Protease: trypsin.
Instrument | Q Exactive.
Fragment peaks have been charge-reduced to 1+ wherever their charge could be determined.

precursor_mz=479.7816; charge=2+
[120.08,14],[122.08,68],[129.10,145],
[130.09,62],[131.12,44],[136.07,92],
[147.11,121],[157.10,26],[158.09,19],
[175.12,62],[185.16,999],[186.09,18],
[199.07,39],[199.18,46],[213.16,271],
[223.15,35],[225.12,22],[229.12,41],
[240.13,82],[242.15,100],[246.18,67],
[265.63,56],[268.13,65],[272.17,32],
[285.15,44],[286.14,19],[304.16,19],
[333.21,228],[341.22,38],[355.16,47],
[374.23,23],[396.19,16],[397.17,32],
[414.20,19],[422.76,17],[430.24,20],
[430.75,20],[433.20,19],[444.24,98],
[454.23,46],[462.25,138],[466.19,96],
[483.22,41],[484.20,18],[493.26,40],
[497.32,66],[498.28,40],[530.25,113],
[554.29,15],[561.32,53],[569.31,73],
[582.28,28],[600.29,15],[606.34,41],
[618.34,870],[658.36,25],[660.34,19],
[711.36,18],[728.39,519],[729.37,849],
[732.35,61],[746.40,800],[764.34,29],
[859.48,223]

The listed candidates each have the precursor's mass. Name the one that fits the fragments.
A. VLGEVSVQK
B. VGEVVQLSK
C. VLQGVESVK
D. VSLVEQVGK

C, that is, VLQGVESVK. The b and y ions that match come to 6 for A, 5 for B, 11 for C and 3 for D.

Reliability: very high
Interpreted peaks: y1 (147.11), y2 (246.18), y3 (333.21), y4 (462.25), y5 (561.32), y6 (618.34), y7 (746.40), y8 (859.48), y8++ (430.24), b2 (213.16), b3 (341.22), y1-H2O (129.10), y1-NH3 (130.09), y4-H2O (444.24), y7-H2O (728.39), y7-NH3 (729.37), a2 (185.16), GV internal (157.10), QG-CO internal (158.09), QG internal (186.09), VE internal (229.12), LQ internal (242.15), GVE-H2O internal (268.13), QGV internal (285.15), GVE internal (286.14), QGVE internal (414.20), y8++ 13C (430.75)